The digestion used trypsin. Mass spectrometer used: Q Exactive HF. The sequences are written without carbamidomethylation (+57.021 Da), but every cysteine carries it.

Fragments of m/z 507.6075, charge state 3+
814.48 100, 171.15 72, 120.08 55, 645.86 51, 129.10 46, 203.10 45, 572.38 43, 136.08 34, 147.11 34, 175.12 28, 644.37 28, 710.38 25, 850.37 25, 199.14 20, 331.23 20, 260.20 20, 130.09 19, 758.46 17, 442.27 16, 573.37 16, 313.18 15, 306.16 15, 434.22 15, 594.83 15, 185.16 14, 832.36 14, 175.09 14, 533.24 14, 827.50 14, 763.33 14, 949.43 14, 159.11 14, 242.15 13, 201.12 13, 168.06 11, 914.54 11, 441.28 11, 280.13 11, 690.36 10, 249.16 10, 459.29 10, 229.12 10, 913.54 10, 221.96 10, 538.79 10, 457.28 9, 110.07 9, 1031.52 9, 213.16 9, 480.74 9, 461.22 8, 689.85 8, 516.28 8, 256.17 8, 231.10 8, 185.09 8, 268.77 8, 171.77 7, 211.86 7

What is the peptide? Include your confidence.
1. TENRFDSVLQALK [high]

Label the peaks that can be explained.
120.08 imm. F
645.86 y11²⁺
129.10 y1-H2O
203.10 a2
572.38 y5
147.11 y1
710.38 y12²⁺
850.37 b7
331.23 y3
260.20 y2
130.09 y1-NH3
758.46 y7
442.27 y4-NH3
313.18 internal LQA
832.36 b7-H2O
533.24 internal NRFD
763.33 b6
949.43 b8
441.28 y4-H2O
459.29 y4
231.10 b2